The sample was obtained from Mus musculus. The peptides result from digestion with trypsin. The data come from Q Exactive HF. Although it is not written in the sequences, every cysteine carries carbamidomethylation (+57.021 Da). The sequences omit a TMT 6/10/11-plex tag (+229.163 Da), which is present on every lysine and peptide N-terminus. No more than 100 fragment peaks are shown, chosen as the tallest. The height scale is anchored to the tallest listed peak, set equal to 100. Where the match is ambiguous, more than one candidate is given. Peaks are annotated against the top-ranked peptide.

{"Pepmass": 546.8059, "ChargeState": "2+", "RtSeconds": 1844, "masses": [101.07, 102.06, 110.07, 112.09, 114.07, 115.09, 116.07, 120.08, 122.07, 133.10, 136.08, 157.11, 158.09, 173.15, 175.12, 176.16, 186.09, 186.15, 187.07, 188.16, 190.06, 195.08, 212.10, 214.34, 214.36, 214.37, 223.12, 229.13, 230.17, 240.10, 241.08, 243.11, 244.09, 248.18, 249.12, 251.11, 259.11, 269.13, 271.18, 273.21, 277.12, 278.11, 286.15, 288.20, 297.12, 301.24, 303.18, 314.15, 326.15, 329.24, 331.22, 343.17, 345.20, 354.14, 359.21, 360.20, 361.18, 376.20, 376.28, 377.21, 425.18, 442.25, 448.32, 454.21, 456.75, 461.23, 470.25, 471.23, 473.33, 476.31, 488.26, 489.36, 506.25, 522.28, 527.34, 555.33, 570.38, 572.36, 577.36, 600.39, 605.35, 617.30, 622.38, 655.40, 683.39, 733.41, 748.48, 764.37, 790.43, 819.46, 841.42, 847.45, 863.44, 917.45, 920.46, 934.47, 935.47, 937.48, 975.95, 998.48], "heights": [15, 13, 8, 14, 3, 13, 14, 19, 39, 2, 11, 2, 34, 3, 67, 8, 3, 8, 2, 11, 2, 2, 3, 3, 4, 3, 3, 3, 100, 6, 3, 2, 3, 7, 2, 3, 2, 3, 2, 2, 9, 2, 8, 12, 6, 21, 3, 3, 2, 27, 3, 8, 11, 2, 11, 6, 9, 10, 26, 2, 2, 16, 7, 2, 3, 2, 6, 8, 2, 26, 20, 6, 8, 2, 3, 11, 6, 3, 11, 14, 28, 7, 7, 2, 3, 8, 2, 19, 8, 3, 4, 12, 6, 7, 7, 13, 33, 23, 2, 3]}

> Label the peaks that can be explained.
y1 (175.12) | y3 (303.18) | y4 (360.20) | y5 (488.26) | y6 (617.30) | y7 (764.37) | b1 (329.24) | b2 (476.31) | b3 (605.35) | b4 (733.41) | b5 (790.43) | b6 (847.45) | y1-18 (157.11) | y1-17 (158.09) | y2-17 (229.13) | y3-17 (286.15) | y4-17 (343.17) | y5-17 (471.23) | a1 (301.24) | a2 (448.32) | a3 (577.36) | a6 (819.46) | int GGA (186.09) | int QGG (243.11) | int QGGA (314.15) | Q immonium (101.07) | E immonium (102.06) | R-17 immonium (112.09) | F immonium (120.08) | cleaved tag (230.17)

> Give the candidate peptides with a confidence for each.
VFEQGGAR (99%)